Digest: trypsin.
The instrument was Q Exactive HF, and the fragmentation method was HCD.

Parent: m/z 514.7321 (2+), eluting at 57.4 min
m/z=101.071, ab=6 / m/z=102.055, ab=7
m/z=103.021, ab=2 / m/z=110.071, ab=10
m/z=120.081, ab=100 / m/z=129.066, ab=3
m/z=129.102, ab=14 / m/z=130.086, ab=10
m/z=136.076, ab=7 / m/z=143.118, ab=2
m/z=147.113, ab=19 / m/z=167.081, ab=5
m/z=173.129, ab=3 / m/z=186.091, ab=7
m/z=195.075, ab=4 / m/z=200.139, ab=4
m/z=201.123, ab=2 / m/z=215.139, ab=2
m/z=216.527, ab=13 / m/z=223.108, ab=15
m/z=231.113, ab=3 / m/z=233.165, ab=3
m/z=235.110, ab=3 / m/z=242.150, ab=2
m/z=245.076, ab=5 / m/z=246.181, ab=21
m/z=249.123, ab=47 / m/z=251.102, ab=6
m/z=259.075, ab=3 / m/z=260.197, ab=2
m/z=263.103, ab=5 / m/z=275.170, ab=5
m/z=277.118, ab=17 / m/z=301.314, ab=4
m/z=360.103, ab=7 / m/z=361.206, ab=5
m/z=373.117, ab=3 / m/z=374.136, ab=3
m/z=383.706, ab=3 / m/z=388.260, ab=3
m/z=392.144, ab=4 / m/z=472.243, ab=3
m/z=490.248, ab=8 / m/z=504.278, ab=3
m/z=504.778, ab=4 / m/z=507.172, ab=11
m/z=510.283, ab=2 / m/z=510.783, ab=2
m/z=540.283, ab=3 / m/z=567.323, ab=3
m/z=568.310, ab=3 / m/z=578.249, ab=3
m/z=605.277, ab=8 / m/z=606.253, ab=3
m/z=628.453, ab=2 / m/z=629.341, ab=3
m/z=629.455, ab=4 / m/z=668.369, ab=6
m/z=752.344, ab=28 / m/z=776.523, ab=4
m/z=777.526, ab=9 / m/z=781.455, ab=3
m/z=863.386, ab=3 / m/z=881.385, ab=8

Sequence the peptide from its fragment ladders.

Since the precursor at m/z 514.7321 has charge 2+, its neutral mass is 1027.450 Da.

y ions in order from the C-terminus, measured from water plus a proton (19.018):
y1 147.113: +128.095 = K
y2 246.181: +99.068 = V
y3 361.206: +115.025 = D
y4 490.248: +129.042 = E
y5 605.277: +115.029 = D
y6 752.344: +147.067 = F
y7 881.385: +129.041 = E
From the final y ion to the whole peptide (MH+): 147.07 = F

The peptide matched here is FEFDEDVK; its mass is calculated as 1027.450 Da.

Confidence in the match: 99%
Peak annotations:
mz,ion
120.081,immonium F
249.123,a2+
752.344,y6+
246.181,y2+
147.113,y1+
277.118,b2+
129.102,y1-H2O+
507.172,internal-FDED
130.086,y1-NH3+
605.277,y5+
881.385,y7+
490.248,y4+
102.055,immonium E
360.103,internal-DED
263.103,internal-FD
361.206,y3+
245.076,internal-DE
392.144,internal-EFD
374.136,internal-EFD-H2O
235.110,internal-FD-CO
472.243,y4-H2O+